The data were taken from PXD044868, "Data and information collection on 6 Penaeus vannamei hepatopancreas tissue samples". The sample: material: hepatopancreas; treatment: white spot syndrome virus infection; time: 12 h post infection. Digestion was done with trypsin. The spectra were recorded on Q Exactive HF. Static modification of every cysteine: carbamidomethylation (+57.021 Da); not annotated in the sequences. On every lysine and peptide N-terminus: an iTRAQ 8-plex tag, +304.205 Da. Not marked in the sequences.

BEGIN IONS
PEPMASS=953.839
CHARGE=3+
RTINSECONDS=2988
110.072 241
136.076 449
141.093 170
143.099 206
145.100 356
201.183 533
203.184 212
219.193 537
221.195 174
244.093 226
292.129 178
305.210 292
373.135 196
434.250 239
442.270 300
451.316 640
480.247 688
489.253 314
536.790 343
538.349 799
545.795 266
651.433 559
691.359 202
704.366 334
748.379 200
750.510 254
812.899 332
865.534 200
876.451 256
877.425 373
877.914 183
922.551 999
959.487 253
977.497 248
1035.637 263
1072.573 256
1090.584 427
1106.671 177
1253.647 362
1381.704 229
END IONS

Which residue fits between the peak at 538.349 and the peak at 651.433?
The peaks are 113.084 apart, matching leucine or isoleucine (L/I) with residue mass 113.084.

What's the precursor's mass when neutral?
Take the m/z, subtract 1.00728, multiply what remains by 3, and you get 2858.495 Da.

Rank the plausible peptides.
HFDTATLYQNEEAIGDVLSK (prob. 99%)

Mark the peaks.
m/z 110.07: H immonium
m/z 136.08: Y immonium
m/z 244.09: NE internal
m/z 292.13: YQ internal
m/z 305.21: tag ion
m/z 373.14: NEE internal
m/z 442.27: b1
m/z 451.32: y1
m/z 480.25: b6-H2O²⁺
m/z 489.25: b6²⁺
m/z 536.79: b7-H2O²⁺
m/z 538.35: y2
m/z 545.80: b7²⁺
m/z 651.43: y3
m/z 691.36: b9²⁺
m/z 704.37: b3
m/z 748.38: b10²⁺
m/z 812.90: b11²⁺
m/z 865.53: y5
m/z 876.45: b5
m/z 877.43: b12²⁺
m/z 922.55: y6
m/z 959.49: b6-H2O
m/z 977.50: b6
m/z 1035.64: y7
m/z 1072.57: b7-H2O
m/z 1090.58: b7
m/z 1106.67: y8
m/z 1253.65: b8
m/z 1381.70: b9

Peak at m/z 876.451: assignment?
m/z 876.451 is labelled b5, which refers to the first 5 residues (HFDTA), charge 1+.

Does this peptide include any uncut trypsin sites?
Missed sites: 0.

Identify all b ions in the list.
b1, b3, b5, b6, b7, b8, b9, b10, b11 and b12.

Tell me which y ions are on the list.
y1, y2, y3, y5, y6, y7 and y8.